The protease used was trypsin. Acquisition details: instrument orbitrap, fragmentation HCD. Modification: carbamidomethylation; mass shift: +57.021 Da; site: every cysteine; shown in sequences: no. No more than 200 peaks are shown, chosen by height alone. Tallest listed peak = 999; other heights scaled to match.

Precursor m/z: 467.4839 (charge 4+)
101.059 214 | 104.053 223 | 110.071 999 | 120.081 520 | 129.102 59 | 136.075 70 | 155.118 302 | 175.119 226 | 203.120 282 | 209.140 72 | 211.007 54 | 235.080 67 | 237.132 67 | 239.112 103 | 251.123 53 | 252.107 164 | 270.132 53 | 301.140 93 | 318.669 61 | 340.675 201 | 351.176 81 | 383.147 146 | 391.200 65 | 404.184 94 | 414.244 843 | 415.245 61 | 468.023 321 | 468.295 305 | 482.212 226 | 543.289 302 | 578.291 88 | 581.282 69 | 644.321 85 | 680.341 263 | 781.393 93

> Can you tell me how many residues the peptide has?
Residues: 17.

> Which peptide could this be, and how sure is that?
VMNHVMFGGLTHEPAAR
Posterior probability: 0.99
Next best: none in contention

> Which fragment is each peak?
M immonium (104.053), H immonium (110.071), F immonium (120.081), y1 (175.119), a2 (203.120), int HV-CO (209.140), int HV (237.132), int TH (239.112), int NH (252.107), y6++ (340.675), int NHV (351.176), int MNH (383.147), y7++ (391.200), y4 (414.244), y4 13C (415.245), b4 (482.212), y5 (543.289), y11++ (578.291), b5 (581.282), y6 (680.341), y7 (781.393)

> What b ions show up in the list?
b4 and b5.

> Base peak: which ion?
That peak, m/z 110.071, is H immonium: the immonium ion of histidine.